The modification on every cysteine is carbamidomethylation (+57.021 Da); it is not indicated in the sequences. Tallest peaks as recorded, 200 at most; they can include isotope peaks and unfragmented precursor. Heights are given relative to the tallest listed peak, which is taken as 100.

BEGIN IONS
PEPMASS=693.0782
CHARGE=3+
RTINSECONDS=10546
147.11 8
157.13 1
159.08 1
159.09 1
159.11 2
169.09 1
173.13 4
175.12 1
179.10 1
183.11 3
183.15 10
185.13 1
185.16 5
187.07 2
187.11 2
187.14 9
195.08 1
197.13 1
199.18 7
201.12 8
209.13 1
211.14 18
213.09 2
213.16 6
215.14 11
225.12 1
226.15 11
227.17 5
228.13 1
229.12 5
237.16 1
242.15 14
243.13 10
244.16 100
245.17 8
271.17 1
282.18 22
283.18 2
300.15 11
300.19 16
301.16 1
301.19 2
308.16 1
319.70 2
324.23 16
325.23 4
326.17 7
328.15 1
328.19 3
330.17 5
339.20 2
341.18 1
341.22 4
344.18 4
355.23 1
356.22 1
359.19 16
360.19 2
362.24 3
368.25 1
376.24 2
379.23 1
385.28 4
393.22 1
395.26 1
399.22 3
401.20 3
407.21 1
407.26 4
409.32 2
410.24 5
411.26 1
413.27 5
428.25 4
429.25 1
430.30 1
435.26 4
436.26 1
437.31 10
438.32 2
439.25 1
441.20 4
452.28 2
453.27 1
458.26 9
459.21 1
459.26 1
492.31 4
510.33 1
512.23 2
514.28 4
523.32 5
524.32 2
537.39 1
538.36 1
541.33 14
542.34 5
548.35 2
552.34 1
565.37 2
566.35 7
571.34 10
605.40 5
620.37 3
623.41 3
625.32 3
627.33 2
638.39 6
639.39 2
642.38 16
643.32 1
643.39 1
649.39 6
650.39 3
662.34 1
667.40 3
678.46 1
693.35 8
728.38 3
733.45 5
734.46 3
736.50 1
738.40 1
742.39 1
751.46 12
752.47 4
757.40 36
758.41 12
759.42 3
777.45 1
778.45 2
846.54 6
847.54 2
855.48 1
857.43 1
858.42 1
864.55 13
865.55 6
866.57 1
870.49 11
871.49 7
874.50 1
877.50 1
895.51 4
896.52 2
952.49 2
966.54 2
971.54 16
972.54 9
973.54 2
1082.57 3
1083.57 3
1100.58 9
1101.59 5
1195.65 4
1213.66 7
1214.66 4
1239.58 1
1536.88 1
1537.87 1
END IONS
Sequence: LSVLQPLILETLDALVDPK (99%)
Precursor mass error: +2.2 ppm
Explained intensity: 83%
Source protein: Magnesium transporter MRS2 homolog, mitochondrial (Mrs2, Q5NCE8)
Position in protein: 195-213
Order not fixed by the main ion series: L1-S2
Annotated peaks:
- y(1), 147.11
- y(2), 244.16
- y(3), 359.19
- y(4), 458.26
- y(5), 571.34
- y(6), 642.38
- y(7), 757.40
- y(8), 870.49
- y(9), 971.54
- y(10), 1100.58
- y(11), 1213.66
- y(14), 1536.88
- b(2), 201.12
- b(3), 300.19
- b(4), 413.27
- b(5), 541.33
- b(6), 638.39
- b(7), 751.46
- b(8), 864.55
- y(2)-H2O, 226.15
- y(3)-H2O, 341.18
- y(10)-H2O, 1082.57
- y(11)-H2O, 1195.65
- b(2)-H2O, 183.11
- b(3)-H2O, 282.18
- b(4)-H2O, 395.26
- b(5)-H2O, 523.32
- b(6)-H2O, 620.37
- b(7)-H2O, 733.45
- b(8)-H2O, 846.54
- a(2), 173.13
- a(4), 385.28
- int(AL-CO), 157.13
- int(DA-CO), 159.08
- int(SV-CO), 159.11
- int(PL-CO), 183.15
- int(AL), 185.13
- int(VL-CO), 185.16
- int(DA), 187.07
- int(SV), 187.11
- int(TL-CO), 187.14
- int(TL-H2O), 197.13
- int(LI-CO), 199.18
- int(PL), 211.14
- int(DP), 213.09
- int(VL), 213.16
- int(TL), 215.14
- int(LE-H2O), 225.12
- int(LI), 227.17
- int(LD), 229.12
- int(LQ), 242.15
- int(LE), 243.13
- int(LDA), 300.15
- int(PLI), 324.23
- int(LET-H2O), 326.17
- int(LVD), 328.19
- int(TLD), 330.17
- int(LQP), 339.20
- int(VLQ), 341.22
- int(LET), 344.18
- int(ILE), 356.22
- int(DALV), 399.22
- int(TLDA), 401.20
- int(SVLQ), 428.25
- int(PLIL), 437.31
- int(LQPL), 452.28
- int(ETLD), 459.21
- int(PLILE), 566.35
- int(PLILET), 667.40
- y(2) isotope, 245.17
- b(3)-H2O isotope, 283.18
- int(LDA) isotope, 301.16
- b(3) isotope, 301.19
- int(PLI) isotope, 325.23
- y(3) isotope, 360.19
- int(SVLQ) isotope, 429.25
- int(PLIL) isotope, 438.32
- y(4) isotope, 459.26
- b(5)-H2O isotope, 524.32
- b(5) isotope, 542.34
- b(6) isotope, 639.39
- b(7)-H2O isotope, 734.46
- b(7) isotope, 752.47
- y(7) isotope, 758.41
- b(8) isotope, 865.55
- y(8) isotope, 871.49
- y(9) isotope, 972.54
- y(9) 2nd isotope, 973.54
- y(10)-H2O isotope, 1083.57
- y(10) isotope, 1101.59
- y(11) isotope, 1214.66
- y(14) isotope, 1537.87

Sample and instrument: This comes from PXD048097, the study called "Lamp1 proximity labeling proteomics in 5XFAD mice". The sample material stems from Mus musculus. The enzyme used for digestion was trypsin. Instrument: Q Exactive; fragmentation: HCD.